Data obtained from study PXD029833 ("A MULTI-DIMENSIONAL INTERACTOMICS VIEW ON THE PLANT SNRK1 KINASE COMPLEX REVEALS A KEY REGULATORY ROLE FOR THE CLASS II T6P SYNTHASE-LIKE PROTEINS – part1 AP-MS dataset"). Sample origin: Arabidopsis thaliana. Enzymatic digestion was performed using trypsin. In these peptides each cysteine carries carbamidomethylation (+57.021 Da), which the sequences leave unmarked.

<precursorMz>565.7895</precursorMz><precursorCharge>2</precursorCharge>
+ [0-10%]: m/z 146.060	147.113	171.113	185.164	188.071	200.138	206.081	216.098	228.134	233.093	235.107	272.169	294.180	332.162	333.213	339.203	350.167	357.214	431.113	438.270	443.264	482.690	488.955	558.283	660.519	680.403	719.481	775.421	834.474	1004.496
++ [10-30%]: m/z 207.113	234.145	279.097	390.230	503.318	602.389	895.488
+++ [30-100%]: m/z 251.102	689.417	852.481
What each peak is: 147.113 = y1, 234.145 = y2, 333.213 = y3, 390.230 = y4, 503.318 = y5, 602.389 = y6, 689.417 = y7, 852.481 = y8, 279.097 = b2, 834.474 = y8-18, 251.102 = a2, 171.113 = internal LG, 357.214 = internal SVLG
Rank 1: DYYSVLGVSK
Estimated confidence: almost certain, 99%
Molecular formula: C52H79N11O17; Monoisotopic mass: 1129.5655 Da; Error: -1.0 ppm; Intensity explained: 66%; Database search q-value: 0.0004; Order taken from the database: D1-Y2